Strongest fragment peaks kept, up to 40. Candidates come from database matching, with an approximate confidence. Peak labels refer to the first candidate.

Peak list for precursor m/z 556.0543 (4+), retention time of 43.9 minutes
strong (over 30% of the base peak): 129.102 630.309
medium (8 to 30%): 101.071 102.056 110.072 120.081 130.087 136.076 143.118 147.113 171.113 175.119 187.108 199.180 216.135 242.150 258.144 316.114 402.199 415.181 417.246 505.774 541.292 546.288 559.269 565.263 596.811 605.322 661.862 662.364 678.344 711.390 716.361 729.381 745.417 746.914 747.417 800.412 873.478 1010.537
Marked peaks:
| m/z | ion |
|---|---|
| 147.11 | y1 +K |
| 417.25 | y4 +AAQ |
| 546.29 | y5 +E |
| 745.42 | y7 +AK |
| 873.48 | y8 +Q |
| 1010.54 | y9 +H |
| 505.77 | y9^2 |
| 541.29 | y10^2 +A |
| 605.32 | y11^2 +Q |
| 661.86 | y12^2 +L |
| 711.39 | y13^2 +V |
| 746.91 | y14^2 +A |
| 216.14 | b2 +SK |
| 559.27 | b5 +VDE |
| 630.31 | b6 +A |
| 729.38 | b7 +V |
| 800.41 | b8 +A |
| 129.10 | y1-H2O |
| 130.09 | y1-NH3 |
| 258.14 | y2-NH3 |
| 596.81 | y11-NH3^2 |
| 143.12 | int. AV-CO |
| 171.11 | int. AV |
| 242.15 | int. LQ |
| 316.11 | int. DEA |
| 415.18 | int. VDEA |
| 101.07 | Imm-Q |
| 102.06 | Imm-E |
| 110.07 | Imm-H |
| 662.36 | y12^2+i |
| 747.42 | y14^2+i |
Possible sequences: {"SKVDEAVAVLQAHQAKEAAQK": "99%"}
Precursor mass error: +0.8 ppm
Species: Homo sapiens
Stretches of unproven order: S1-K2, V3-E5, A15-K16, A18-Q20

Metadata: The sample under study is from Homo sapiens. The proteins underwent trypsin digestion. Note that fragmentation was by HCD.